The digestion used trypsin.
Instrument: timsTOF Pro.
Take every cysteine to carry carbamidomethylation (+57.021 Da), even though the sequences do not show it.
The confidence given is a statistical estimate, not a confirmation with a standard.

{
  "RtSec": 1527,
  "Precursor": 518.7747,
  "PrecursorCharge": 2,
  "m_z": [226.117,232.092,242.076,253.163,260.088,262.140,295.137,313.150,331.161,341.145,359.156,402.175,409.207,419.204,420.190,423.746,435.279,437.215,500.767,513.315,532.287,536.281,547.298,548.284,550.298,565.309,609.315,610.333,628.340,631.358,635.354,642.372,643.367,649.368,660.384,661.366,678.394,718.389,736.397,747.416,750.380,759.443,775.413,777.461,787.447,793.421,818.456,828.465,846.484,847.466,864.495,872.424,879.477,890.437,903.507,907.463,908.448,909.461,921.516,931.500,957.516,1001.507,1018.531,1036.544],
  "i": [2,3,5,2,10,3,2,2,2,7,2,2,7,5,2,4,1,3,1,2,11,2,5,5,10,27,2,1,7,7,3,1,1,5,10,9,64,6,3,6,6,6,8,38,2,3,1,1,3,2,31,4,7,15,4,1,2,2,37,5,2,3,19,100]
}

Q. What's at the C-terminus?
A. The residue is lysine (K).

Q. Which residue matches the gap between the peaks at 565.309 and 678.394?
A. Observed difference: 113.085. Matching residue: leucine or isoleucine (L/I). Residue mass: 113.084.

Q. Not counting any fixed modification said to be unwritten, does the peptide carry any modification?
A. No, nothing to report.

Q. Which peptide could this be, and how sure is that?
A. DGSVIRFDK
Assignment confidence: 0.99

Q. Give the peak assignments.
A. 262.140 -> y2 | 409.207 -> y3 | 565.309 -> y4 | 678.394 -> y5 | 777.461 -> y6 | 864.495 -> y7 | 921.516 -> y8 | 260.088 -> b3 | 359.156 -> b4 | 628.340 -> b6 | 775.413 -> b7 | 890.437 -> b8 | 547.298 -> y4-H2O | 548.284 -> y4-NH3 | 660.384 -> y5-H2O | 661.366 -> y5-NH3 | 846.484 -> y7-H2O | 847.466 -> y7-NH3 | 423.746 -> y7-H2O 2+ | 903.507 -> y8-H2O | 242.076 -> b3-H2O | 341.145 -> b4-H2O | 610.333 -> b6-H2O | 872.424 -> b8-H2O | 232.092 -> a3 | 331.161 -> a4 | 747.416 -> a7 | 1036.544 -> p | 419.204 -> int(RFD) | 532.287 -> int(IRFD)
Probable co-eluting peptide: GVKDVVFDR/2 at m/z 517.78, with 437.215 -> y3 | 536.281 -> y4 | 635.354 -> y5 | 750.380 -> y6